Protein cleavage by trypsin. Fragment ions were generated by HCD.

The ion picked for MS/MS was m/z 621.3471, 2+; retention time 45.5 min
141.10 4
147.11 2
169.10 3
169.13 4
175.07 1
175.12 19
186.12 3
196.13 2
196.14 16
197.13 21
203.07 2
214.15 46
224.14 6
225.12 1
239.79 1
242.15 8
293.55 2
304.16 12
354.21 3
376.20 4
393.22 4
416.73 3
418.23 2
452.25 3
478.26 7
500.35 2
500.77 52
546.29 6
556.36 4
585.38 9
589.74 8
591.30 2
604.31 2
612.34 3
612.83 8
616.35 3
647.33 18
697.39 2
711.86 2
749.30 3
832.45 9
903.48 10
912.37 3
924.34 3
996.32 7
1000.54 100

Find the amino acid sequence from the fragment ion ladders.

For the precursor at m/z 621.3471 in charge state 2+, the neutral mass is 1240.680 Da.

Starting from water plus a proton (19.018), the y series reads from the C-terminus:
y1 175.12: +156.10 = R
y2 304.16: +129.04 = E
y4 546.29: +242.13 = a mass that would fit E + L/I, or K + N
y5 647.33: +101.04 = T
y6 832.45: +185.12 = K(+57.02)
y7 903.48: +71.03 = A
y8 1000.54: +97.06 = P
From the final y ion to the whole peptide (MH+): 241.15 = a mass that would fit L/I + Q

The steps fix <241.15>PAK(+57.02)T<242.13>ER, where a mass stands for residues that they leave open.

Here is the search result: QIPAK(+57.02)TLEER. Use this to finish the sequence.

Gap 241.15 -> QI (241.143)
Gap 242.13 -> LE (242.127)
Calculated mass 1240.678 Da; observed 1240.680 Da.

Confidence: 90%
Fragment annotation:
175.12,y1
304.16,y2
546.29,y4
647.33,y5
832.45,y6
416.73,y6^2+
903.48,y7
452.25,y7^2+
1000.54,y8
500.77,y8^2+
242.15,b2
224.14,b2-H2O
225.12,b2-NH3
214.15,a2
612.34,precursor-H2O^2+
612.83,precursor-NH3^2+
141.10,int(PA-CO)
169.10,int(PA)
354.21,int(PAK(+57.02))
697.39,int(PAK(+57.02)TLE)